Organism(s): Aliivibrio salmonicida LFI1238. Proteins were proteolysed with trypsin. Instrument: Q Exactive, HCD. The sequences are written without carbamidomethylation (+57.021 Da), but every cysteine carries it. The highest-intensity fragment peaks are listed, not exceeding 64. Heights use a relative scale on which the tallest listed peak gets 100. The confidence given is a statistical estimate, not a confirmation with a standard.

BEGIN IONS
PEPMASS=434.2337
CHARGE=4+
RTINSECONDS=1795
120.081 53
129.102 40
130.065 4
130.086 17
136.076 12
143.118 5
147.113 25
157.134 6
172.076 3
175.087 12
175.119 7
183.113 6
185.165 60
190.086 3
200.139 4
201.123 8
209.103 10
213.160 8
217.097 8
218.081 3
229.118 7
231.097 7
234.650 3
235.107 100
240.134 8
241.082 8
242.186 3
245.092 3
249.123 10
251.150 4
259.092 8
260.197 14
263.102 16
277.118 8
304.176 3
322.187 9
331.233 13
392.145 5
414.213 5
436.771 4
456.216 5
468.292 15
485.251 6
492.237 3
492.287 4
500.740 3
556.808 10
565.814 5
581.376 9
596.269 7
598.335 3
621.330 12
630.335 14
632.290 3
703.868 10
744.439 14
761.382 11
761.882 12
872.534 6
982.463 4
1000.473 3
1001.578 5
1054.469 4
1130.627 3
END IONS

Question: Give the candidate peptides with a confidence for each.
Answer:
* VIDFEEEKYLHAIK, 0.99

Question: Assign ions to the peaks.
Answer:
- 120.081: F immonium
- 129.102: y1-18
- 130.086: y1-17
- 136.076: Y immonium
- 147.113: y1
- 185.165: a2
- 201.123: int ID-28
- 209.103: int HA
- 213.160: b2
- 229.118: int ID
- 231.097: int EE-28
- 234.650: y4(2+)
- 235.107: int DF-28
- 241.082: int EE-18
- 242.186: y2-18
- 249.123: int FE-28
- 251.150: int LH
- 259.092: int EE
- 260.197: y2
- 263.102: int DF
- 277.118: int FE
- 322.187: int LHA
- 331.233: y3
- 392.145: int DFE
- 414.213: int YLH
- 436.771: y7(2+)
- 468.292: y4
- 485.251: int YLHA
- 492.287: y8-18(2+)
- 556.808: y9-18(2+)
- 565.814: y9(2+)
- 581.376: y5
- 621.330: y10-18(2+)
- 630.335: y10(2+)
- 703.868: y11(2+)
- 744.439: y6
- 761.382: y12(2+)
- 761.882: y12(2+)+i
- 872.534: y7
- 1001.578: y8
- 1130.627: y9

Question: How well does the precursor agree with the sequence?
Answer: Calculated m/z: 434.2332; error: +1.2 ppm.